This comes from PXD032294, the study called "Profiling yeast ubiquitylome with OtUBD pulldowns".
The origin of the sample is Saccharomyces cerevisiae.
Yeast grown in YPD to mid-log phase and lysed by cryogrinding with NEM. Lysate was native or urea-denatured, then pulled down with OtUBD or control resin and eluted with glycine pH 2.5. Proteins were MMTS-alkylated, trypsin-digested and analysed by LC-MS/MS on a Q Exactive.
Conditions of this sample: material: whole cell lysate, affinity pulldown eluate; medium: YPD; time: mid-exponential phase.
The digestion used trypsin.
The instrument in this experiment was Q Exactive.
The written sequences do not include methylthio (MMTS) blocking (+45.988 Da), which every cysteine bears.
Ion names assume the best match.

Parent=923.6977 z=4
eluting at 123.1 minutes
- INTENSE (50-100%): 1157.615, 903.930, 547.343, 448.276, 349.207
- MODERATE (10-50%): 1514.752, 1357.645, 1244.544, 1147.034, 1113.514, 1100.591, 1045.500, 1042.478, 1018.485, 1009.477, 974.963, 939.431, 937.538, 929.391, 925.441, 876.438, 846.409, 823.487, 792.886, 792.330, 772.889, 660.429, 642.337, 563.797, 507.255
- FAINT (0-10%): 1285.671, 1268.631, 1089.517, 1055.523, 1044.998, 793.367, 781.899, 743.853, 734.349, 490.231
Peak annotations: 349.207 [y3 +TTK], 448.276 [y4 +V], 547.343 [y5 +V], 660.429 [y6 +I], 823.487 [y7 +Y], 937.538 [y8 +N], 1100.591 [y9 +Y], 1157.615 [y10 +G], 1285.671 [y11 +Q], 1514.752 [y13 +DN], 642.337 [b5], 876.438 [b7 +PH], 507.255 [b8++ +H], 563.797 [b9++ +I], 781.899 [b13++], 846.409 [b14++ +E], 903.930 [b15++ +D], 939.431 [b16++ +A], 974.963 [b17++ +A], 1018.485 [b18++ +S], 1089.517 [b20++ +AA], 1147.034 [b21++ +D], 1268.631 [y11-NH3], 772.889 [b13-H2O++], 1009.477 [b18-H2O++], 1044.998 [b19-H2O++], 1045.500 [b19-NH3++]
Call: LEGWRPHHIYSSVEDAASAADNQGYNYIVVTTK
ID confidence: 0.99
Could also be: -
Theoretical neutral mass: 3690.7703 Da
Mass error: -2.3 ppm
Explained intensity: 75%
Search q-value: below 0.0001
Species: Saccharomyces cerevisiae
Order not shown by the fragments: L1-R5, P6-H7, Y10-V13, T31-K33